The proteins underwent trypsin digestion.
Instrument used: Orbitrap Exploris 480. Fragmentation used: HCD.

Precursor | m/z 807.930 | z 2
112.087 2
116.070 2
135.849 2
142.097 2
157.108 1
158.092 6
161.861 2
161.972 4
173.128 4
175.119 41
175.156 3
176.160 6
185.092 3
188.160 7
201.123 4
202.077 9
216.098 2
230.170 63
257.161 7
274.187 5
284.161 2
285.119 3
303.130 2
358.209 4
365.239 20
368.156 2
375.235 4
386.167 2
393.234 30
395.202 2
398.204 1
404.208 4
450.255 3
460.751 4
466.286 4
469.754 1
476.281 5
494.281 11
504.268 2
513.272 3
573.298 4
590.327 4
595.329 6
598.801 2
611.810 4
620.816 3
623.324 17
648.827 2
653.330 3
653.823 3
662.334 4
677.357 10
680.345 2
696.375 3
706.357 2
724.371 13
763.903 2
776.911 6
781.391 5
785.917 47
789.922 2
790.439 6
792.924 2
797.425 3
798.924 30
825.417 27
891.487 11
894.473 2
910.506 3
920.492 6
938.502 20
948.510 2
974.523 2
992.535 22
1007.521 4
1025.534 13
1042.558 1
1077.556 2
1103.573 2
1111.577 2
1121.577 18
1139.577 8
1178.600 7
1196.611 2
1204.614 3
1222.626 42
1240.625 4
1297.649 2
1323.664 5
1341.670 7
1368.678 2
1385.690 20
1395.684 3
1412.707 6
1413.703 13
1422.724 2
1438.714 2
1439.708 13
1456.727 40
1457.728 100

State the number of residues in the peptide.
12 residues in total.

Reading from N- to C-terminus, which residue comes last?
R, that is, arginine.

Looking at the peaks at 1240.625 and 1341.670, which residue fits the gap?
Delta = 101.045; match: threonine (T) (residue mass 101.048).

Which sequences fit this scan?
1. (tmt)-YTETTISNTTVR, probability 0.99

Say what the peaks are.
cleaved tag 230.170
y11 1222.626
y1 175.119
b1 393.234
parent-H2O++ 798.924
b5 825.417
y9 992.535
a1 365.239
b6 938.502
y10 1121.577
b3 623.324
b4 724.371
b7 1025.534
b2 494.281
y8 891.487
y6 677.357
b8 1139.577
y2-NH3 257.161
b10 1341.670
y7 790.439
b6-H2O 920.492
a3 595.329
y1-NH3 158.092
b10-H2O 1323.664
y2 274.187
y4 476.281
y11++ 611.810
int(IS) 201.123
b7-H2O 1007.521
b9 1240.625
y3-NH3 358.209
y5 590.327
a2 466.286
int(IS-CO) 173.128
y5-NH3 573.298
y3 375.235
y11-H2O 1204.614
a6 910.506
int(SNT-H2O) 285.119
a5 797.425
a4 696.375
b11-H2O 1422.724
imm. R-NH3 112.087
y10-H2O 1103.573
b4-H2O 706.357
int(NT) 216.098
a8 1111.577
int(SNT) 303.130
y9-H2O 974.523
y1-H2O 157.108

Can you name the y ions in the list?
y1, y2, y3, y4, y5, y6, y7, y8, y9, y10 and y11.

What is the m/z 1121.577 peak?
For m/z 1121.577, the assignment is y10: the last 10 residues (ETTISNTTVR), charge 1+.

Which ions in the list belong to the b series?
b1, b2, b3, b4, b5, b6, b7, b8, b9 and b10.